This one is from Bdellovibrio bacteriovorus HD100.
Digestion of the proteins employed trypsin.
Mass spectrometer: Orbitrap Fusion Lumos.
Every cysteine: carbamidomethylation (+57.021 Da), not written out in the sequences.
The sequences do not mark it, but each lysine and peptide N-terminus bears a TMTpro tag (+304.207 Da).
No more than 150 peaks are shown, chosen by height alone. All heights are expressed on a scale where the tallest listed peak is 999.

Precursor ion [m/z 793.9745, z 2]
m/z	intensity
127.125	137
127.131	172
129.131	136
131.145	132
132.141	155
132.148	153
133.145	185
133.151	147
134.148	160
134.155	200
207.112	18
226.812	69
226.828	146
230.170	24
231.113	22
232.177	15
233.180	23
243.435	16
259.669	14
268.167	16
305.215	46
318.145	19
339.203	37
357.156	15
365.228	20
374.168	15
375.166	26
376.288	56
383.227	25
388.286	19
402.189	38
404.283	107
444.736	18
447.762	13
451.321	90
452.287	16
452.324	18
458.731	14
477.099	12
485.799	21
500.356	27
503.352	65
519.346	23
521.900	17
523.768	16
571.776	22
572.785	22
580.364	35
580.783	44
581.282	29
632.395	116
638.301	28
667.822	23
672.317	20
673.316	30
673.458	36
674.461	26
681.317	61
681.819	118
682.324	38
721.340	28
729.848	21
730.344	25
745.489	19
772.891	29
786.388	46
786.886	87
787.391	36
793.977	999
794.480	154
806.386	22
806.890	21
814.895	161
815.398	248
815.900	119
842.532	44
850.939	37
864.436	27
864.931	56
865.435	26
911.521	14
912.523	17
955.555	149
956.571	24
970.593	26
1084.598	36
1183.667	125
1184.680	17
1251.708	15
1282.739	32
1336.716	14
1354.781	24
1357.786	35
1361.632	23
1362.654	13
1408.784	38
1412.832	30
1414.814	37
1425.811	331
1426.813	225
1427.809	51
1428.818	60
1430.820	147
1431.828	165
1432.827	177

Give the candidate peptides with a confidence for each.
VVEPIQLLTDR
Match confidence: near certain, 99%

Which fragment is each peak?
reporter	127.13
reporter	127.13
reporter	129.13
reporter	131.15
reporter	132.14
reporter	132.15
reporter	133.15
reporter	133.15
reporter	134.15
reporter	134.16
whole tag	305.22
y3-NH3	374.17
a1	376.29
b1	404.28
b2	503.35
b3	632.40
p²⁺	793.98
p²⁺ isotope	794.48
b5	842.53
y8	955.56
b6	970.59
y9	1084.60
y10	1183.67
y10 isotope	1184.68
b10	1412.83

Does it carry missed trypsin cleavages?
None.

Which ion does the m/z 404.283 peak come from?
m/z 404.283 is identified as b1, representing the first residue (V), charge 1+.

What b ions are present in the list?
b1, b2, b3, b5, b6 and b10.

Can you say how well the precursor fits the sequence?
Error -1.2 ppm vs. calculated m/z 793.9755.